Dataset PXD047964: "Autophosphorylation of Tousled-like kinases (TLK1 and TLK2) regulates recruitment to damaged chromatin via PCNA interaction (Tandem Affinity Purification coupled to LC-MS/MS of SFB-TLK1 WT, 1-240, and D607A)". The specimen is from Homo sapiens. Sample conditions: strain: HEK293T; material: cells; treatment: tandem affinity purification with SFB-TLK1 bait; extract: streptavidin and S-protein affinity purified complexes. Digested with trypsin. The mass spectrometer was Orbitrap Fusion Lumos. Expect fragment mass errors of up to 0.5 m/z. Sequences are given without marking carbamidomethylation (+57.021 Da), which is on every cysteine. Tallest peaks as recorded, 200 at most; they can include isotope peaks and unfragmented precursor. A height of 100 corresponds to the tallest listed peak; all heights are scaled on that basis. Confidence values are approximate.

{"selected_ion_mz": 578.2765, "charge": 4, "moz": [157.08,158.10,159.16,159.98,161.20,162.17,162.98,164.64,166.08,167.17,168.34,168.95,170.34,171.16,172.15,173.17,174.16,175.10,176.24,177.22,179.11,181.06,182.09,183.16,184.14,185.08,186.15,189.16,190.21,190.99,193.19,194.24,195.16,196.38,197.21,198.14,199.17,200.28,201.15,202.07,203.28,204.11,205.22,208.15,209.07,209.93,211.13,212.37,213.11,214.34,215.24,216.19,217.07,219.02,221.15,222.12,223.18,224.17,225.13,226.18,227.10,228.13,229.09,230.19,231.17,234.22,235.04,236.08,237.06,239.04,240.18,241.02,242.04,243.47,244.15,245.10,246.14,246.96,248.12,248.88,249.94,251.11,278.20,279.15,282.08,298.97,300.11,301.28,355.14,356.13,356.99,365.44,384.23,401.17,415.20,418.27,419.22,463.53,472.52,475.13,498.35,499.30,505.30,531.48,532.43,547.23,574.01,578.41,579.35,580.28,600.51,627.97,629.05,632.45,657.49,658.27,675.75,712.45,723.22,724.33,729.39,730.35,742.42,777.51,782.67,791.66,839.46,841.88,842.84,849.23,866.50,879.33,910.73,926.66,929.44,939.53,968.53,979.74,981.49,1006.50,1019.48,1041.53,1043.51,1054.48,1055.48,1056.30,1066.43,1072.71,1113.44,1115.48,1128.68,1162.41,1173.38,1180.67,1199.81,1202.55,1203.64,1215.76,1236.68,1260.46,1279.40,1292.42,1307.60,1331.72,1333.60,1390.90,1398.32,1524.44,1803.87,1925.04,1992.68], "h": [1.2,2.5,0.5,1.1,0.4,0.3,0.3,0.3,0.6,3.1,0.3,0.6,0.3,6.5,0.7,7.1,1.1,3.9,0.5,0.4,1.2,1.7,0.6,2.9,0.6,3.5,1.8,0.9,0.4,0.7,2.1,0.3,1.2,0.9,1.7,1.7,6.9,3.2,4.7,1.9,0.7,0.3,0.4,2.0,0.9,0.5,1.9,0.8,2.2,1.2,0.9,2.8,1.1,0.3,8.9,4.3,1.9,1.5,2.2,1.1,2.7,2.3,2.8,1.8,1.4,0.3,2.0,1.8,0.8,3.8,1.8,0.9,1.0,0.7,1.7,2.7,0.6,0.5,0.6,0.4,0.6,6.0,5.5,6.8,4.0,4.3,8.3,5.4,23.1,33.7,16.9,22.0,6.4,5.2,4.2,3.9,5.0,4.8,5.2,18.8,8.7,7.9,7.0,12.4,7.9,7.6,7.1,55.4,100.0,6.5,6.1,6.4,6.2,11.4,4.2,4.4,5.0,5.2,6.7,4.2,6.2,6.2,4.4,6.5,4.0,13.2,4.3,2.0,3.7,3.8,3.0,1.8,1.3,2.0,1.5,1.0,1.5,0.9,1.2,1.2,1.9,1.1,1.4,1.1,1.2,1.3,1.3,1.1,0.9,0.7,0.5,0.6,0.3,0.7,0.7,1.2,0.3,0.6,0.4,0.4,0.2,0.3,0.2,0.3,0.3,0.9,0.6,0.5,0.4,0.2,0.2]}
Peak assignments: 175.10 -> y1+, 418.27 -> y3+, 531.48 -> y4+, 632.45 -> y5+, 729.39 -> y6+, 365.44 -> y6++, 866.50 -> y7+, 981.49 -> y8+, 842.84 -> y14++, 384.23 -> b3+, 498.35 -> b4+, 742.42 -> b6+, 839.46 -> b7+, 926.66 -> b8+, 1054.48 -> b9+, 723.22 -> b12++, 791.66 -> b13++, 158.10 -> y1-NH3+, 401.17 -> y3-NH3+, 712.45 -> y6-NH3+, 782.67 -> b13-H2O++, 356.13 -> a3+, 574.01 -> precursor-H2O++++
Assignment: RINNEDN[-17.0265]SQFKDHPTLNER (70%); alternatively other (30%)